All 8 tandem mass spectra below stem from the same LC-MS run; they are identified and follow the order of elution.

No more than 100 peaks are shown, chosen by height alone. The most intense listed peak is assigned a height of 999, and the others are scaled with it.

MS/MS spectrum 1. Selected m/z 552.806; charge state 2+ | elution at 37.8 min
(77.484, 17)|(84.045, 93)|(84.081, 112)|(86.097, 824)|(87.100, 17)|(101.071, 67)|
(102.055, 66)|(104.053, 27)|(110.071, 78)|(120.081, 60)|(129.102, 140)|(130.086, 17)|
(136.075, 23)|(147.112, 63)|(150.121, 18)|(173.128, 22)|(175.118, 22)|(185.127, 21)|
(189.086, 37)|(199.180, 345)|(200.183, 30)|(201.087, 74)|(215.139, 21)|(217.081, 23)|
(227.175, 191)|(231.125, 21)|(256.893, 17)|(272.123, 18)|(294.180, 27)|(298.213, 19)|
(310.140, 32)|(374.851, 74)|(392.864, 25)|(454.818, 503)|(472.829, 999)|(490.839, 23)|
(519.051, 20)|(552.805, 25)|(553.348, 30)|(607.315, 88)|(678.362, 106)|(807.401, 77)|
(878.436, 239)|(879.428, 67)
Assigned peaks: 147.112 = y1, 294.180 = y2, 607.315 = y6, 678.362 = y7, 807.401 = y8, 878.436 = y9, 227.175 = b2, 298.213 = b3, 129.102 = y1-H2O, 130.086 = y1-NH3, 199.180 = a2, 552.805 = p 2+, 185.127 = internal LA, 201.087 = internal AE, 272.123 = internal AEA, 84.045 = E-H2O immonium, 84.081 = K-NH3 immonium, 86.097 = L/I immonium, 101.071 = Q immonium, 102.055 = E immonium, 120.081 = F immonium, 87.100 = L/I immonium isotope, 200.183 = a2 isotope
Candidate: ILAEAGGAQFK (near certain)
Modified residues: none
Explained intensity: 56%
Protein match: Elongation factor Tu (LOC108704215, A0A8J1LYE7)

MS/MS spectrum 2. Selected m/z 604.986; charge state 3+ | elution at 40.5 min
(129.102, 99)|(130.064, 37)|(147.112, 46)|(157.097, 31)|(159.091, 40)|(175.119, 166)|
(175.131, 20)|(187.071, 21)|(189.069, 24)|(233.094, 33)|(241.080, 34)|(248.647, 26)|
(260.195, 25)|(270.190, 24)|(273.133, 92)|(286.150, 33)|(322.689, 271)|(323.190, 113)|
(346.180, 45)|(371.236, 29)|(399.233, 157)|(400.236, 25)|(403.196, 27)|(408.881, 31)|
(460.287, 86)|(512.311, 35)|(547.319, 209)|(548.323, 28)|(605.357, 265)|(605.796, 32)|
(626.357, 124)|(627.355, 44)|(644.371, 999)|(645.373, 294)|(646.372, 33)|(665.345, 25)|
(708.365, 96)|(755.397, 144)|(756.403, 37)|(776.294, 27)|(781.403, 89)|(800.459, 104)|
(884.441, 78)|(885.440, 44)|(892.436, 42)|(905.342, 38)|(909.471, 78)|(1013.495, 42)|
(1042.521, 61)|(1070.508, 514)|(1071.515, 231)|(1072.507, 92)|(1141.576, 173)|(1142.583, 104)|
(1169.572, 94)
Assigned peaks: 175.119 = y1, 460.287 = y4, 547.319 = y5, 644.371 = y6, 322.689 = y6 2+, 800.459 = y8, 270.190 = b2, 512.311 = b4, 626.357 = b5, 755.397 = b6, 884.441 = b7, 1013.495 = b8, 1070.508 = b9, 1169.572 = b10, 1141.576 = a10, 129.102 = internal GV-CO, 157.097 = internal GV, 187.071 = internal EG, 399.233 = internal RLE, 323.190 = y6 2+ isotope, 400.236 = internal RLE isotope, 548.323 = y5 isotope, 627.355 = b5 isotope, 645.373 = y6 isotope, 646.372 = y6 2nd isotope, 756.403 = b6 isotope, 885.440 = b7 isotope, 1071.515 = b9 isotope, 1142.583 = a10 isotope
Candidate: IRLENEEEGVPSTAIR (near certain)
Modified residues: none
Explained intensity: 76%

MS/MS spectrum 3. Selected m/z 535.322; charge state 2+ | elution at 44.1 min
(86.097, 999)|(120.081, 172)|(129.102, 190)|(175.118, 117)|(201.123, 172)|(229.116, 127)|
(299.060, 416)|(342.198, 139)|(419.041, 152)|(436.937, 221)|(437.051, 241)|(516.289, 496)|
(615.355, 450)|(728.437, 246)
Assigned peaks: 175.118 = y1, 516.289 = y5, 615.355 = y6, 728.437 = y7, 229.116 = b2, 342.198 = b3, 201.123 = a2, 86.097 = L/I immonium
Candidate: EVLLVGLGNR (near certain)
Modified residues: none
Explained intensity: 66%

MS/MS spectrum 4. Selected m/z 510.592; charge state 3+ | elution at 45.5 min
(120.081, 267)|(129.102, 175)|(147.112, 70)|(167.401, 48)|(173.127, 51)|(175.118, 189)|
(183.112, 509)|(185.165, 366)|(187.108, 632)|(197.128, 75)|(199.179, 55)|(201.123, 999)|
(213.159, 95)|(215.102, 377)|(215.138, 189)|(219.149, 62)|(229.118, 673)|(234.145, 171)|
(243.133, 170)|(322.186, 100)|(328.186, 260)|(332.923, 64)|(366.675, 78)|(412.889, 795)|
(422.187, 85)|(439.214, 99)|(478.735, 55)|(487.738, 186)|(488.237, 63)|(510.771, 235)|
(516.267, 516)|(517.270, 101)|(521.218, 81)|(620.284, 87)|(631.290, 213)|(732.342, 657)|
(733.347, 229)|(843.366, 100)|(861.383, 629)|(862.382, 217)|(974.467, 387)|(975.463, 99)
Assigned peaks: 175.118 = y1, 322.186 = y2, 516.267 = y4, 631.290 = y5, 732.342 = y6, 366.675 = y6 2+, 861.383 = y7, 974.467 = y8, 487.738 = y8 2+, 229.118 = b2, 843.366 = y7-H2O, 422.187 = y7-H2O 2+, 478.735 = y8-H2O 2+, 439.214 = b4-H2O, 201.123 = a2, 185.165 = internal VI-CO, 187.108 = internal DV-CO, 213.159 = internal VI, 215.102 = internal DV, 215.138 = internal LE-CO, 243.133 = internal LE, 328.186 = internal VID, 120.081 = F immonium, 488.237 = y8 2+ isotope, 517.270 = y4 isotope, 733.347 = y6 isotope, 862.382 = y7 isotope, 975.463 = y8 isotope
Candidate: EVIDVLETDGHFR (near certain)
Modified residues: none
Explained intensity: 76%

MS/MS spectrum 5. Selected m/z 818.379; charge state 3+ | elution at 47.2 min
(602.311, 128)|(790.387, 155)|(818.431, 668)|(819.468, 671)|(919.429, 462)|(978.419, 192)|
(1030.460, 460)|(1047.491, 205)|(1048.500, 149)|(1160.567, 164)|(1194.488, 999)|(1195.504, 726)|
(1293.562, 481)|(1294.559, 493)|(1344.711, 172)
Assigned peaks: 602.311 = y5, 790.387 = y7, 919.429 = y8, 1047.491 = y9, 1160.567 = y10, 978.419 = b8, 1194.488 = b10, 1293.562 = b11, 1030.460 = y9-NH3, 1048.500 = y9 isotope, 1294.559 = b11 isotope
Candidate: DAYDRDLETDVIQETSGHFNK (very likely)
Modified residues: none
Explained intensity: 63%

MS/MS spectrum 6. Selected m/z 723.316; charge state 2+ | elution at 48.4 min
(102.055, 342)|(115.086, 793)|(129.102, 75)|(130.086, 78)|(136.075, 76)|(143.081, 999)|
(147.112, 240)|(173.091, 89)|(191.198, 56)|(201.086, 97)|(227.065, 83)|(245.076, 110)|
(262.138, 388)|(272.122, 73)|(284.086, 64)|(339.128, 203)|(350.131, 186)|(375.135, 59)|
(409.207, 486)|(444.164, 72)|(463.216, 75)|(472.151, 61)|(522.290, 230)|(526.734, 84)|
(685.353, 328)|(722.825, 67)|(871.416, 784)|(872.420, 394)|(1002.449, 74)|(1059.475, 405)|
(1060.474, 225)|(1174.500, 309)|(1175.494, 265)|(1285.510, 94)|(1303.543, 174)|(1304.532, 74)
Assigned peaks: 147.112 = y1, 262.138 = y2, 409.207 = y3, 522.290 = y4, 685.353 = y5, 871.416 = y7, 1002.449 = y8, 1059.475 = y9, 1174.500 = y10, 1303.543 = y11, 143.081 = b2, 272.122 = b3, 129.102 = y1-H2O, 130.086 = y1-NH3, 115.086 = a2, 173.091 = internal AE-CO, 201.086 = internal AE, 227.065 = internal ED-H2O, 245.076 = internal ED, 350.131 = internal GEY, 463.216 = internal GEYL, 102.055 = E immonium, 136.075 = Y immonium, 872.420 = y7 isotope, 1060.474 = y9 isotope, 1175.494 = y10 isotope
Candidate: AAEDGMGEYLFDK (near certain)
Modified residues: none
Explained intensity: 90%
Protein match: Ferritin (MGC53066, Q7ZWW3)

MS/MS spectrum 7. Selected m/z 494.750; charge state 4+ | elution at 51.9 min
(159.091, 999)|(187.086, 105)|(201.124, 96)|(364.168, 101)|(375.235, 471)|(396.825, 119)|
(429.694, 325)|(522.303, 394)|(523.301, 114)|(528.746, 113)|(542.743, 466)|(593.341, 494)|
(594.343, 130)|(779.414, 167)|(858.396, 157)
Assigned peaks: 375.235 = y3, 522.303 = y4, 593.341 = y5, 779.414 = y6, 858.396 = b8, 429.694 = b8 2+, 542.743 = b10 2+, 201.124 = a2, 159.091 = W immonium, 523.301 = y4 isotope, 594.343 = y5 isotope
Candidate: DIHSHPGNPELWAFLSR (very likely)
Modified residues: none
Explained intensity: 90%

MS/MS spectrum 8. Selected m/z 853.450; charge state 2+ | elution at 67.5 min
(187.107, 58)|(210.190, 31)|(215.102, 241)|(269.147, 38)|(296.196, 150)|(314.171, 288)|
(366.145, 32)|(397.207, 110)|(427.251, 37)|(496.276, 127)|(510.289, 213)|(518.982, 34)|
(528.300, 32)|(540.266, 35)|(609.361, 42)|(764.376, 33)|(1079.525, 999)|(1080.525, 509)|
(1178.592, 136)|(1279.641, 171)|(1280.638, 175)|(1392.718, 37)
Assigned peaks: 764.376 = y6, 1079.525 = y9, 540.266 = y9 2+, 1178.592 = y10, 1279.641 = y11, 1392.718 = y12, 215.102 = b2, 314.171 = b3, 427.251 = b4, 528.300 = b5, 510.289 = b5-H2O, 609.361 = b6-H2O, 187.107 = a2, 1080.525 = y9 isotope, 1280.638 = y11 isotope
Candidate: DVVITVPAFFNQAER (very likely)
Modified residues: none
Explained intensity: 85%

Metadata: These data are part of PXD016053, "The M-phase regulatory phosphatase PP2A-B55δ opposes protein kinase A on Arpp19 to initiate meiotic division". Species sampled: Xenopus laevis. The study asks which phosphatase dephosphorylates Arpp19 at serine 109 to release Xenopus oocytes from prophase arrest in response to progesterone, and identifies PP2A-B55δ. Proteomic analysis by LC-MS/MS was used in support of this work. Proteins trypsin-digested overnight, desalted on ZipTip C18; nanoLC (50 cm PepMap C18, 98 min gradient) on Q Exactive Plus, full scan 70,000 resolution, HCD Top20 data-dependent MS/MS. Protein digestion was performed with trypsin. The experiment used Q Exactive Plus as its mass spectrometer.